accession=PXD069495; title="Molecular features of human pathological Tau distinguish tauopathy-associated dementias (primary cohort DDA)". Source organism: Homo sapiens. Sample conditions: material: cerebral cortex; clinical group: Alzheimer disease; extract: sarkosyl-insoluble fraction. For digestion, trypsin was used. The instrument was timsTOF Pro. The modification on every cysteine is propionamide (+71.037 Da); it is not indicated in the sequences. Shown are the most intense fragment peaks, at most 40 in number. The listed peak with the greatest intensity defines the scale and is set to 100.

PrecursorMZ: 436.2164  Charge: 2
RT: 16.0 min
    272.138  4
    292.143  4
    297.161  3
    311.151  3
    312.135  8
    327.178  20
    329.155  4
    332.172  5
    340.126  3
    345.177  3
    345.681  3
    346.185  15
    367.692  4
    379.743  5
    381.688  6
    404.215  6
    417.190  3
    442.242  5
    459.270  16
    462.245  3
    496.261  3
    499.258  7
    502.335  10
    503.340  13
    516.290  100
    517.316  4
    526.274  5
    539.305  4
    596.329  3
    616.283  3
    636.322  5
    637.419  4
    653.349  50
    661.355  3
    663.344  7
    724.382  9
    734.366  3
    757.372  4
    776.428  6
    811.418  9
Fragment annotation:
y3 +GNR 346.19
y4 +L 459.27
y5 +G 516.29
y6 +H 653.35
y6²⁺ 327.18
y7 +A 724.38
y2-NH3 272.14
y3-NH3 329.16
y4-NH3 442.24
y5-NH3 499.26
y6-NH3 636.32
b3-CH4SO 292.14
b5-CH4SO 462.25
precursor-CH4SO²⁺ 404.22
Assignment: M[Oxidation]AHGLGNR
Assignment confidence: 99%
Runners-up: n/a
Mods: oxidation on M1
Elemental formula: C34H58N14O11S
Intensity explained: 66%
From protein: Delta-aminolevulinic acid dehydratase (ALAD, P13716)
Species: Homo sapiens
Termini: one end was not made by the enzyme